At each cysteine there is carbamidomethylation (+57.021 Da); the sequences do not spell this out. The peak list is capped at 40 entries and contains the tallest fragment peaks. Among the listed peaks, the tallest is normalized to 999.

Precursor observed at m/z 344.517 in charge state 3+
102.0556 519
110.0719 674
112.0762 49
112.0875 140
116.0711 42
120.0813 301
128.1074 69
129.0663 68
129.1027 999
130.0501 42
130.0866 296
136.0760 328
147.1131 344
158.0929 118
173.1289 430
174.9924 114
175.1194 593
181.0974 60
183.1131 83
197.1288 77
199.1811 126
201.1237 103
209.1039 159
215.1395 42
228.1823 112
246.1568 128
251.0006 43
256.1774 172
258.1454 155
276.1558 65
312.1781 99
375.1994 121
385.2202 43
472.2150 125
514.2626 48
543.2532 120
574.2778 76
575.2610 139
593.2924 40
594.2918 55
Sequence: RVEEELEK, firm, 98%
PTMs: none
Theoretical neutral mass: 1030.5295 Da
Matched intensity: 40%
Backbone bonds with an ion: 5 of 7
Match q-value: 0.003
Order not shown by the fragments: R1-V2, E5-L6
Peak identities: 102.0556 [immonium E] | 112.0875 [immonium R-NH3] | 129.1027 [y1-H2O+] | 130.0866 [y1-NH3+] | 147.1131 [y1+] | 228.1823 [a2+] | 256.1774 [b2+] | 258.1454 [y2-H2O+] | 276.1558 [y2+] | 385.2202 [b3+] | 514.2626 [b4+]

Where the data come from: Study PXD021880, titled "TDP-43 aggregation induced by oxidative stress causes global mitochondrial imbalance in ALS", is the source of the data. The analysed material came from Mus musculus. Enzymatic digestion was performed using trypsin. MS/MS acquired on Q Exactive HF. Fragment m/z values are singly charged equivalents where a charge could be assigned, and as recorded otherwise.